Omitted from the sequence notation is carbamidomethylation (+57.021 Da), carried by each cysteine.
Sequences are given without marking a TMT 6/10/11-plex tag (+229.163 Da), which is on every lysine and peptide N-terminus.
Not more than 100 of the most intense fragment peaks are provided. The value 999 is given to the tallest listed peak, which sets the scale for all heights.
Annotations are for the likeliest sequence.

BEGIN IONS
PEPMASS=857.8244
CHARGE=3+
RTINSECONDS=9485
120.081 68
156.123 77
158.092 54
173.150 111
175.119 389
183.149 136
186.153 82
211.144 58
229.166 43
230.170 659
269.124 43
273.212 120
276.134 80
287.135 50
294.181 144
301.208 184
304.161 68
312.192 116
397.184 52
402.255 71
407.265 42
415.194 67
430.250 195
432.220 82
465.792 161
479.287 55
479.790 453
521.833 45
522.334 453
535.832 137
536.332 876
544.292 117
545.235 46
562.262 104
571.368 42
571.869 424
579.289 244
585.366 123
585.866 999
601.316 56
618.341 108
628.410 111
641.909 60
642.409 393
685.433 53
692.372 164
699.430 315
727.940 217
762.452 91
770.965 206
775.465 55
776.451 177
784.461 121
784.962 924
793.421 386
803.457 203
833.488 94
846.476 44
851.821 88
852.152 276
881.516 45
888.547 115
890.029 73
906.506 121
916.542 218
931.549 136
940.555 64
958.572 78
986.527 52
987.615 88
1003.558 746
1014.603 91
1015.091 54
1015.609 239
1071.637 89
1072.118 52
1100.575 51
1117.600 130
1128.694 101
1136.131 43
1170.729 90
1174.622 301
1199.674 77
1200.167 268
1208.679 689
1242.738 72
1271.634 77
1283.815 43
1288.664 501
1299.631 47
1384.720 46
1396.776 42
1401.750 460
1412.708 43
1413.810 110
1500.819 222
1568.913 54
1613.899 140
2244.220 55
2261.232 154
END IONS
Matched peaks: b7++ (585.866) | b11++ (784.962) | b6++ (536.332) | y8+ (1003.558) | whole tag (230.170) | y11+ (1288.664) | y12+ (1401.750) | b5++ (479.790) | b8++ (642.409) | y1+ (175.119) | y6+ (793.421) | b9++ (699.430) | y10+ (1174.622) | precursor-NH3+++ (852.152) | y4+ (579.289) | y13+ (1500.819) | b10++ (727.940) | b2+ (430.250) | b1+ (301.208) | b11-NH3++ (776.451) | y5+ (692.372) | internal-PIT-H2O (294.181) | y14+ (1613.899) | b14-H2O++ (931.549) | internal-PI-CO (183.149) | y9+ (1117.600) | y7+ (906.506) | a1+ (273.212) | b3+ (544.292) | internal-PIT (312.192) | y4-NH3+ (562.262) | b12++ (833.488) | y16++ (1014.603) | b7+ (1170.729) | precursor-H2O+++ (851.821) | y3+ (432.220) | internal-FQ (276.134) | b5+ (958.572) | y11-NH3+ (1271.634) | b13++ (890.029) | a2+ (402.255) | immonium F (120.081) | y2+ (304.161) | y3-NH3+ (415.194) | b14++ (940.555) | internal-PI (211.144) | b4+ (601.316) | y1-NH3+ (158.092) | b11+ (1568.913) | y8-NH3+ (986.527) | y9-NH3+ (1100.575) | y2-NH3+ (287.135) | y12-NH3+ (1384.720) | b13-NH3++ (881.516) | b8+ (1283.815) | internal-GNP (269.124) | y18++ (1136.131)
Matches:
  AENGKLVINGNPITIFQER (almost certain, 99%)
Chemical formula: C109[13C]8H193N29[15N]2O33 | Precursor mass error: -2.8 ppm | Explained intensity: 69% | Protein match: Glyceraldehyde-3-phosphate dehydrogenase (GAPDH, P04406) | Protein positions: 62-80 | Protein's organism: Homo sapiens | Neutral mass: 2570.451 Da | Residues whose order the peaks leave open: none

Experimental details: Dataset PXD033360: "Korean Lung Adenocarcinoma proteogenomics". The biological material was derived from Homo sapiens. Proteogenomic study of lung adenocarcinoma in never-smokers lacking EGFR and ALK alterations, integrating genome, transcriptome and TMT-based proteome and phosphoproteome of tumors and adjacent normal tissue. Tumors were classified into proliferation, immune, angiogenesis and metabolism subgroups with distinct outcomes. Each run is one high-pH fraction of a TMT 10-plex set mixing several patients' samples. Recorded for this sample: material: lung tissue; clinical group: never-smoker lung adenocarcinoma without EGFR or ALK alteration; extract: tryptic peptides, high-pH reversed-phase fraction, global proteome; fraction: 12. The digesting enzyme was trypsin. Fragmentation was carried out by HCD, with Q Exactive as the instrument.